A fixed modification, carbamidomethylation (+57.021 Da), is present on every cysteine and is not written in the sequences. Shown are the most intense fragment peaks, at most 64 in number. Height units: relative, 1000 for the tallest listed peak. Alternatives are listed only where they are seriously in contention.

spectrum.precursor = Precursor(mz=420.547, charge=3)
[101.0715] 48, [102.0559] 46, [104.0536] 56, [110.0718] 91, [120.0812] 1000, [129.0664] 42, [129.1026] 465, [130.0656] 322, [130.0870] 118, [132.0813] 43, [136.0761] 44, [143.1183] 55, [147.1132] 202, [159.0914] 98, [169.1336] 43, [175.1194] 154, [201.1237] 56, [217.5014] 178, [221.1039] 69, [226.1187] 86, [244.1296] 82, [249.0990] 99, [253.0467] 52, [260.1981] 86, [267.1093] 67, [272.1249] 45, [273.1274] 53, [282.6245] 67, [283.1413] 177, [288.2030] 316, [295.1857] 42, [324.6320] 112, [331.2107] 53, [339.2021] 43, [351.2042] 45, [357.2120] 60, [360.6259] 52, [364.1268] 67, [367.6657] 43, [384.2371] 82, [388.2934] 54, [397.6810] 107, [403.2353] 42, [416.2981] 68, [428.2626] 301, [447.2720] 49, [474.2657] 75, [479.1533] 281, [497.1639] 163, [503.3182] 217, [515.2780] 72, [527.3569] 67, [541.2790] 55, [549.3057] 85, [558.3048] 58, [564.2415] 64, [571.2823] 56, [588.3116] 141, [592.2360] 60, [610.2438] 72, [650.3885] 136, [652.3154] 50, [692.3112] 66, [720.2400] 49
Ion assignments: y1 147.1132, y2 260.1981, y3 388.2934, y4 503.3182, y5 650.3885, b2 267.1093, b4 497.1639, b5 610.2438, y1-H2O 129.1026, y1-NH3 130.0870, b2-H2O 249.0990, b3-H2O 364.1268, b4-H2O 479.1533, b5-H2O 592.2360, a1 102.0559, internal DKL 357.2120, Imm-H 110.0718, Imm-F 120.0812
Match: EHDDIFDKLK, 0.99
Modified residues: none; Chemical formula: C56H86N14O19; Calculated mass: 1258.6194 Da; Share of listed intensity explained: 45%; Backbone bonds with an ion: 7 of 9; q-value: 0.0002; From protein: Dynamin-like GTPase OPA1, mitochondrial (OPA1, O60313); Measured neutral mass: 1258.619 Da; Order taken from the database: E1-H2

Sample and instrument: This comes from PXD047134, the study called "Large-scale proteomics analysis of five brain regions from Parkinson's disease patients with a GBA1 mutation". The sample derives from Homo sapiens. Sample details: material: brain tissue; clinical group: idiopathic Parkinson's disease. The sample was digested using trypsin. Mass spectrometer Q Exactive HF, fragmentation HCD.